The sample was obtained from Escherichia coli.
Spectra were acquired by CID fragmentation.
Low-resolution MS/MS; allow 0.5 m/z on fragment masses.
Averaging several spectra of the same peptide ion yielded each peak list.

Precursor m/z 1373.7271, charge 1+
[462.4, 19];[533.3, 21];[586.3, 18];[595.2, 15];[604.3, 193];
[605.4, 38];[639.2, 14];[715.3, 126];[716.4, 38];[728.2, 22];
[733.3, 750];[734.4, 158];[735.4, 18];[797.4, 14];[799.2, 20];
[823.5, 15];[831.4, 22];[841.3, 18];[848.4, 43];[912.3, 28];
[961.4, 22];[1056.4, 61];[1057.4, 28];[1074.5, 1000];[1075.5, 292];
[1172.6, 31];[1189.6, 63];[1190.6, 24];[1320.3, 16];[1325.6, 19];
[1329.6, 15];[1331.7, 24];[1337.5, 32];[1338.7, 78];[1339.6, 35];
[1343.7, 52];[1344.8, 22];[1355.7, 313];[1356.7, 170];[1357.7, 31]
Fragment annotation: {"y_6": 604.3, "y_7 +E": 733.3, "y_8 +D": 848.4, "y_9 +I": 961.4, "y_10 +L": 1074.5, "y_11 +D": 1189.6, "y_7-H2O": 715.3, "prec-H2O": 1355.7, "y_6 isotope": 605.4, "y_7-H2O isotope": 716.4, "y_7 isotope": 734.4, "y_10 isotope": 1075.5, "y_11 isotope": 1190.6}
Plausible peptides:
1. AIDLIDEAASSIR | firm
PTMs: none
Formula: C58H100N16O22
Monoisotopic mass: 1372.7198 Da
Matched intensity: 78%
From protein: Chaperone protein ClpB (clpB, P63284)
Taxon: Escherichia coli